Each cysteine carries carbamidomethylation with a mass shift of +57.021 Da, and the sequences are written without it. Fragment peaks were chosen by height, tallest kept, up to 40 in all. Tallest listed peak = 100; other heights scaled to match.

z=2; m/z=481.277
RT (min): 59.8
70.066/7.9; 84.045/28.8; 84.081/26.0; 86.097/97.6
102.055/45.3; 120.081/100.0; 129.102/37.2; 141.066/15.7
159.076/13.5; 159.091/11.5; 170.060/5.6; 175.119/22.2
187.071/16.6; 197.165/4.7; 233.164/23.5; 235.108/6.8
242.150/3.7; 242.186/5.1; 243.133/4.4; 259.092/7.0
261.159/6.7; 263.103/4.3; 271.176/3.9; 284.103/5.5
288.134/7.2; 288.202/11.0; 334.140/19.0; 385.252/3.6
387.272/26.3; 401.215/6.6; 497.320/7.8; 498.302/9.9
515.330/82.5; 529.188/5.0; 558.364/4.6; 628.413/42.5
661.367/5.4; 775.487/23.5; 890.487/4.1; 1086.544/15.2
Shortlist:
1) ADFLQVLR [0.99]
Chemical formula: C44H72N12O12; Explained intensity: 71%; Bond coverage: 6 of 7; Protein match: Arp2/3 complex 34 kDa subunit (SMACR_00432, A0A8S8ZUI1); Location: 289-296; Organism: Sordaria macrospora; Residues the ladder does not order: A1-D2
Identified fragments: 84.045 -> Q-NH3 immonium, 86.097 -> L/I immonium, 120.081 -> F immonium, 159.076 -> a(2), 175.119 -> y(1), 187.071 -> b(2), 233.164 -> internal FL-CO, 235.108 -> internal DF-CO, 242.150 -> internal LQ, 261.159 -> internal FL, 263.103 -> internal DF, 271.176 -> y(2)-NH3, 288.202 -> y(2), 334.140 -> b(3), 387.272 -> y(3), 497.320 -> y(4)-H2O, 498.302 -> y(4)-NH3, 515.330 -> y(4), 628.413 -> y(5), 775.487 -> y(6)

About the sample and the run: The specimen is from Sordaria macrospora. Recorded for this sample: strain: R19027 (wild type); genotype: wild type; genome: PRJNA391581; material: mycelium; time: 7 days; medium: BMM liquid medium; method: trypsin digestion, pH 8. Digestion protease: trypsin.